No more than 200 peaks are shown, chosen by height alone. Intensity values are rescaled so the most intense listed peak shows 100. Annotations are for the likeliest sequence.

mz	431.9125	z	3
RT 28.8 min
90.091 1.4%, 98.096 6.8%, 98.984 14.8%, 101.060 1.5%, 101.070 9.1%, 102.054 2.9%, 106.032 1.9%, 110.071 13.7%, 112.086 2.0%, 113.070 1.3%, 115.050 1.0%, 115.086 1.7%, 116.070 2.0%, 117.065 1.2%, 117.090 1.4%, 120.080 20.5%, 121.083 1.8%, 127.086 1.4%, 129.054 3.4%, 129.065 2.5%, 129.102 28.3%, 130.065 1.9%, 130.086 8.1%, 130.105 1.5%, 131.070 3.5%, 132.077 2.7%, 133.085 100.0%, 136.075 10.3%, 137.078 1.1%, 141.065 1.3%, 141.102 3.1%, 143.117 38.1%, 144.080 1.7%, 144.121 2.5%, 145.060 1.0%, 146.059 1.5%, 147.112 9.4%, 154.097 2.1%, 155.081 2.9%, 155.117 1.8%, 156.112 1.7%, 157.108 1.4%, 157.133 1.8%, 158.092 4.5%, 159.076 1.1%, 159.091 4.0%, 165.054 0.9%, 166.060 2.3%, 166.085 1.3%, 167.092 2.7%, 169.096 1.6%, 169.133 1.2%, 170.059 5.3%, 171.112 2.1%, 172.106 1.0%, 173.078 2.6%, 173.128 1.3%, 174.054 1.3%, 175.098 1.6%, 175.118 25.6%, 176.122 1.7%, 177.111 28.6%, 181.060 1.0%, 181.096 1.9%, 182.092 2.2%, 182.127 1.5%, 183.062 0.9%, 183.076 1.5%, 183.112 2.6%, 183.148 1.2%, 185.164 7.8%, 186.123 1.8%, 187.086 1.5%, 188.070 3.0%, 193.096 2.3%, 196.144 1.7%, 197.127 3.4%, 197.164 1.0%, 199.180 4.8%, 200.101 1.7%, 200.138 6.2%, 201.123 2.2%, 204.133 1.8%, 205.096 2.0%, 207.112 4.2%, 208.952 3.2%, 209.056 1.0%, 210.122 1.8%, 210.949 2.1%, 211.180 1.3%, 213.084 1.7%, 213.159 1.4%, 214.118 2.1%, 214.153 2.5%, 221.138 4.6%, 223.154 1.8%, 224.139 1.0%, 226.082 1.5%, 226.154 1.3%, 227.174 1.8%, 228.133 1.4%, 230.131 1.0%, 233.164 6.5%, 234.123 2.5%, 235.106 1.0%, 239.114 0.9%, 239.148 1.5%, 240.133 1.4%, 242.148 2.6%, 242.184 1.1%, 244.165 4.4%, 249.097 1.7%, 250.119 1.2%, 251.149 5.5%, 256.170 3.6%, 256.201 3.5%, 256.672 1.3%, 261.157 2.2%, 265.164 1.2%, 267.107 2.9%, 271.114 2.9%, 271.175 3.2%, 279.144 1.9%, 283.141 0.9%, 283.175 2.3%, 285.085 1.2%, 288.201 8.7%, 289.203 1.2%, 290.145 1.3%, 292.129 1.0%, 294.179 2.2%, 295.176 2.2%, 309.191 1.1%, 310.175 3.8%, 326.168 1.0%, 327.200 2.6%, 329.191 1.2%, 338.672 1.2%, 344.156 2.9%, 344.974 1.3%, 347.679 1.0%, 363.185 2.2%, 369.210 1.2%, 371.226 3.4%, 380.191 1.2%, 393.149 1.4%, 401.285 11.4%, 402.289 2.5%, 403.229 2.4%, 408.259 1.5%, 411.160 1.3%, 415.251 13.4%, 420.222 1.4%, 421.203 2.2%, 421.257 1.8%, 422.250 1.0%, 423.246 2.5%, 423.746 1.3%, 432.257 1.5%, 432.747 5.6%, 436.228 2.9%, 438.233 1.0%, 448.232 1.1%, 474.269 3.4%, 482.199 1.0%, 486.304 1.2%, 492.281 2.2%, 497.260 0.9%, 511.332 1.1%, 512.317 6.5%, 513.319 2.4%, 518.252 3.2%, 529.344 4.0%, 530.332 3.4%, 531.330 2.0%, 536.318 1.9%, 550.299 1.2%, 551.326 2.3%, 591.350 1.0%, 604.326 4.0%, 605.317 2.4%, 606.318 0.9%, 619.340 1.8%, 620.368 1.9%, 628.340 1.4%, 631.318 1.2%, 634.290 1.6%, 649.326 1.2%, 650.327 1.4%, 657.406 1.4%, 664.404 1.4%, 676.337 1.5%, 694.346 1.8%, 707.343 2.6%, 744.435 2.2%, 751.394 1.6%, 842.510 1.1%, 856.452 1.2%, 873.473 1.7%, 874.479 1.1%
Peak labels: 101.070 = imm(Q) | 102.054 = imm(E) | 110.071 = imm(H) | 112.086 = imm(R-NH3) | 143.117 = a1 | 144.121 = a1 13C | 157.108 = y1-H2O | 158.092 = y1-NH3 | 171.112 = b1 | 175.118 = y1 | 176.122 = y1 13C | 256.201 = a2 | 271.175 = y2-NH3 | 288.201 = y2 | 289.203 = y2 13C | 338.672 = b6-H2O²⁺ | 344.156 = int(SGAQ) | 347.679 = b6²⁺ | 380.191 = int(IHE) | 401.285 = y3 | 402.289 = y3 13C | 411.160 = int(HESG) | 421.257 = b3 | 497.260 = y9-NH3²⁺ | 511.332 = y4-H2O | 512.317 = y4-NH3 | 513.319 = y4-NH3 13C | 529.344 = y4 | 550.299 = b4 | 657.406 = y6 | 676.337 = b6-H2O | 694.346 = b6 | 744.435 = y7 | 856.452 = y8-NH3 | 873.473 = y8 | 874.479 = y8 13C
Call: (cam)-IIHESGAQILR (confidence 0.45) / IIH(cam)ESGAQILR (confidence 0.25)

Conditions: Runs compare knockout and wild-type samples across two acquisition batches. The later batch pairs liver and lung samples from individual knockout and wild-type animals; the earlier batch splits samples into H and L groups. Sample details: genotype: wild type. Enzyme used for proteolysis: trypsin. Fragmentation used: HCD.